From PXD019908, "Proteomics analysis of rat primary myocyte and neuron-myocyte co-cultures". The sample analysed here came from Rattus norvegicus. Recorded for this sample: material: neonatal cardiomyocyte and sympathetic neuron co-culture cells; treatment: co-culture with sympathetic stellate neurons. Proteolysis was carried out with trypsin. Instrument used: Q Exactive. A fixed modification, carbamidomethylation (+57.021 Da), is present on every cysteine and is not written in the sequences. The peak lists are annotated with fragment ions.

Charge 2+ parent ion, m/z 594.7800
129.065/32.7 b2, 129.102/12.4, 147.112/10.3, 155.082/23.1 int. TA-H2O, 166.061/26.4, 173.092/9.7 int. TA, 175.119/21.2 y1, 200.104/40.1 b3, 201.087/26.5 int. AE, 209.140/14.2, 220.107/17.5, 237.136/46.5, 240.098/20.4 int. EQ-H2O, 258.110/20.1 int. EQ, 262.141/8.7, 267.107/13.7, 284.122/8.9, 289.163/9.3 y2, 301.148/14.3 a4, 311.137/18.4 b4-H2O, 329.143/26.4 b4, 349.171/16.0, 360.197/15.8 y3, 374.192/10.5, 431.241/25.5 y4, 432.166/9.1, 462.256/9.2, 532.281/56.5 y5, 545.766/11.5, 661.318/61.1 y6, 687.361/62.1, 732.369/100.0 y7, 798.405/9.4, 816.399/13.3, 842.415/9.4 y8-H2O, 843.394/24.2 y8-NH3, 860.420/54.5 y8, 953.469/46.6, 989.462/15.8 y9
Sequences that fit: {"AGAEQAETAANR": "secure"}
Mods: none
Formula: C46H77N17O20
Mass error: -6.4 ppm
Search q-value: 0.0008
Specificity: one end was not made by the enzyme
Order taken from the database: A1-G2